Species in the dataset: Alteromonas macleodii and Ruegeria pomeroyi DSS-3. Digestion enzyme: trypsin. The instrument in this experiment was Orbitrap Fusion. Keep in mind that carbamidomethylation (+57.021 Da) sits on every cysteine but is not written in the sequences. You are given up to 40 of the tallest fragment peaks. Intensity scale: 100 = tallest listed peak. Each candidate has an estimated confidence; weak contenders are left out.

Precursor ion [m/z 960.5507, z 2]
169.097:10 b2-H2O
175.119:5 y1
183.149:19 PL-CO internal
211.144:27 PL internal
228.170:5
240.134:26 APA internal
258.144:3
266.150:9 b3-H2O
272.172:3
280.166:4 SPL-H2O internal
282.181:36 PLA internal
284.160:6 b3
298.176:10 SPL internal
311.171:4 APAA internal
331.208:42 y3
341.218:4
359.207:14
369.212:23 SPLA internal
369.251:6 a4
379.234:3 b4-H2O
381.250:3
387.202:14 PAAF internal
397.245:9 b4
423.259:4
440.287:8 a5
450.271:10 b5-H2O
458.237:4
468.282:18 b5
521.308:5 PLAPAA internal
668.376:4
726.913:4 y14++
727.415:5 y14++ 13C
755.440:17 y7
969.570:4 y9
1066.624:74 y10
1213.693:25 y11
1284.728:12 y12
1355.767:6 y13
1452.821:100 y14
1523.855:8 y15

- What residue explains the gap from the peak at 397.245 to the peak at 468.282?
  Gap: 71.037 | Match: alanine (A) | Residue mass: 71.037

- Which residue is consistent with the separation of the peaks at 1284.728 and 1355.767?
  A gap of 71.039 fits alanine (A), residue mass 71.037.

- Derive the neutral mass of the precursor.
  (m/z − 1.00728) × 2 = 1919.087 Da.

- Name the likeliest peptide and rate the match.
  VSPLAPAAFPTLPVIDGVR [99%]